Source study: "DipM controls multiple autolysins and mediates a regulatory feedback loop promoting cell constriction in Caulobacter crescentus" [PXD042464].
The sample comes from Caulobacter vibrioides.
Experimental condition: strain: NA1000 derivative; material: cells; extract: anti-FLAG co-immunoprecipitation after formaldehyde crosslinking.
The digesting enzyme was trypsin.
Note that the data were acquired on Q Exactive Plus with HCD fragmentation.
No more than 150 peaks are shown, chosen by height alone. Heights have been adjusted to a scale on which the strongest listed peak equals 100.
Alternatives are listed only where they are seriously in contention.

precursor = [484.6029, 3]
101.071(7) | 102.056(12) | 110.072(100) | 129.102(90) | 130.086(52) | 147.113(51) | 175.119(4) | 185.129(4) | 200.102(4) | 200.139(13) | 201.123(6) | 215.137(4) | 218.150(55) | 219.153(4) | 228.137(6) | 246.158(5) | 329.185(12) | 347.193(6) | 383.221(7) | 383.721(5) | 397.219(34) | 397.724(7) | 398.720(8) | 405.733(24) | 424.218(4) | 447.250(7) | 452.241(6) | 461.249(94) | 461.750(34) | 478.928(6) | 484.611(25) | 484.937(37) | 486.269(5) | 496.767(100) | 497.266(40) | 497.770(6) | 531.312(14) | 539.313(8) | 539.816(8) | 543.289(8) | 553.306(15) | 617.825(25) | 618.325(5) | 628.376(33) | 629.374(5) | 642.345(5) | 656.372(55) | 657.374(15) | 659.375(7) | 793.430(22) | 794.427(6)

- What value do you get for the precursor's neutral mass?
  Mass (neutral) 1450.787 Da, computed as (m/z − 1.00728) × 3.

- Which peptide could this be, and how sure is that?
  RLSEGLHQAIEAK, probability 0.99

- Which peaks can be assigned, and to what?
  147.113: y(1); 218.150: y(2); 347.193: y(3); 531.312: y(5); 659.375: y(6); 398.720: y(7)++; 486.269: b(4); 543.289: b(5); 656.372: b(6); 793.430: b(7); 397.219: b(7)++; 461.249: b(8)++; 496.767: b(9)++; 553.306: b(10)++; 617.825: b(11)++; 129.102: y(1)-H2O; 130.086: y(1)-NH3; 200.139: y(2)-H2O; 201.123: y(2)-NH3; 329.185: y(3)-H2O; 642.345: y(6)-NH3; 452.241: b(8)-H2O++; 628.376: a(6); 478.928: p-NH3+++; 185.129: internal-AI; 200.102: internal-QA; 101.071: Q immonium; 102.056: E immonium; 110.072: H immonium; 219.153: y(2) M+1; 397.724: b(7)++ M+1; 461.750: b(8)++ M+1; 497.266: b(9)++ M+1; 497.770: b(9)++ M+2; 618.325: b(11)++ M+1; 629.374: a(6) M+1; 657.374: b(6) M+1; 794.427: b(7) M+1